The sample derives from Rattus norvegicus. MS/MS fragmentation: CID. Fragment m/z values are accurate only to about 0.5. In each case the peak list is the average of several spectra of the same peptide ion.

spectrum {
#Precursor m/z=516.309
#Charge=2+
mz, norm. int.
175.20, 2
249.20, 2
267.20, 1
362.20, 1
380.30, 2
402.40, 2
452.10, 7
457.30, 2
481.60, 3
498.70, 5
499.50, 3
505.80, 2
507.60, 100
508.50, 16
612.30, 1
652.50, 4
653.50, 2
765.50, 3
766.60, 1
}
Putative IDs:
- EHLHIVKR [0.99]
Modified residues: none
Bonds covered: 5 of 7
Protein: Protein ERGIC-53 (Lman1, Q62902)
Residues: 448-455
Interpreted peaks:
175.20 → y1
249.20 → b2-18
267.20 → b2
380.30 → b3
402.40 → y3
452.10 → y7^2
507.60 → parent-18^2
652.50 → y5
653.50 → y5 iso1
765.50 → y6
766.60 → y6 iso1